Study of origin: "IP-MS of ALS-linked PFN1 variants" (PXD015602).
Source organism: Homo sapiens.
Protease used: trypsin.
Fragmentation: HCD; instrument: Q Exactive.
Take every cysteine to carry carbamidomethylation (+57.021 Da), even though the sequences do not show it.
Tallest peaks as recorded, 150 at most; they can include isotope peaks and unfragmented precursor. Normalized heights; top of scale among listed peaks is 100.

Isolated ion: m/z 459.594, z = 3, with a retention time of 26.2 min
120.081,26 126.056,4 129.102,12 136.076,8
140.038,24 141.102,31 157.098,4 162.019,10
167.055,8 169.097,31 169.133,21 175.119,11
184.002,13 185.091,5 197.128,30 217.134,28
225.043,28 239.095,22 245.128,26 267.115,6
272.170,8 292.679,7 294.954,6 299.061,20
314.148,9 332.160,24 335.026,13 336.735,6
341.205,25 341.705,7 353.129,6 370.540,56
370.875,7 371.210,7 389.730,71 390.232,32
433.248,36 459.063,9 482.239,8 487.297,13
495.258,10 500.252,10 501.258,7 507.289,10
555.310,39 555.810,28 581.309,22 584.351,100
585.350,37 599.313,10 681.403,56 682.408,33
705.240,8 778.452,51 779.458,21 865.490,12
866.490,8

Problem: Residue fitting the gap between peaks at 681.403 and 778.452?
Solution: Spacing 97.049 -> proline (P), residue mass 97.053.

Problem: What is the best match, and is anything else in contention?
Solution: VPAPFSPPPSKPR (prob. 0.99)

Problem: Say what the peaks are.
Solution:
y1+: 175.119
y2+: 272.170
y4+: 487.297
y5+: 584.351
y5++: 292.679
y6+: 681.403
y6++: 341.205
y7+: 778.452
y7++: 389.730
y8+: 865.490
y8++: 433.248
y10++: 555.310
y10+++: 370.540
b2+: 197.128
b6+: 599.313
b6-H2O+: 581.309
a2+: 169.133
internal PA-CO: 141.102
internal SP-CO: 157.098
internal PA: 169.097
internal SP: 185.091
internal PF-CO: 217.134
internal PF: 245.128
internal PFS-H2O: 314.148
internal PFS: 332.160
internal PAPFS: 500.252
internal PPPSK: 507.289
immonium F: 120.081
y6++ iso1: 341.705
y10+++ iso1: 370.875
y10+++ iso2: 371.210
y7++ iso1: 390.232
internal PAPFS iso1: 501.258
y10++ iso1: 555.810
y5+ iso1: 585.350
y6+ iso1: 682.408
y7+ iso1: 779.458
y8+ iso1: 866.490